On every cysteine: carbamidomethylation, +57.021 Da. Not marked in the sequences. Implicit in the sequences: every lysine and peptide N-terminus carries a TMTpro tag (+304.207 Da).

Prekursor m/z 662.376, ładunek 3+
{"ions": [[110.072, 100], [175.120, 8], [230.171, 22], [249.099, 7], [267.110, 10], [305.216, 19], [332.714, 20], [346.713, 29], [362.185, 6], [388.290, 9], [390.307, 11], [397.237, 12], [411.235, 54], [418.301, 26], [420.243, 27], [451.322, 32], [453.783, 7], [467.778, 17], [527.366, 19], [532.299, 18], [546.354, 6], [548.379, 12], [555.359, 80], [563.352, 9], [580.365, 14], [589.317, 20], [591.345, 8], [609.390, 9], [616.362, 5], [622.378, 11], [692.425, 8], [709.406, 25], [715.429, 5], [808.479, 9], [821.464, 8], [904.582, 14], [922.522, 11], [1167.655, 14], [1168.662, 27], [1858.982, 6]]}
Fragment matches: 451.322 = y1 +K | 580.365 = y2 +E | 709.406 = y3 +E | 808.479 = y4 +V | 922.522 = y5 +N | 418.301 = b1 +L | 555.359 = b2 +H | 692.425 = b3 +H | 346.713 = b3(2+) | 821.464 = b4 +E | 411.235 = b4(2+) | 467.778 = b5(2+) +L | 532.299 = b6(2+) +E | 589.317 = b7(2+) +N | 390.307 = a1 | 527.366 = a2 | 249.099 = internal-HE-18 | 267.110 = internal-HE | 110.072 = imm. H | 305.216 = intact tag
Plausible peptides:
#1 LHHELENVEEK (confident, 99%)
PTMs: only the fixed ones | Formula: C75[13C]14H143N19[15N]4O27 | Bonds covered: 10 of 10 | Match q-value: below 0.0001 | From protein: Microtubule cross-linking factor 3 (Mtcl3, Q6NZL0) | Observed mass: 1984.106 Da

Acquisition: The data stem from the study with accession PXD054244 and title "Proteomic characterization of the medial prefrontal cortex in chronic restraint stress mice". The sample material stems from Mus musculus. Recorded for this sample: material: medial prefrontal cortex. Proteins were proteolysed with trypsin. Spectrometer: Orbitrap Fusion Lumos.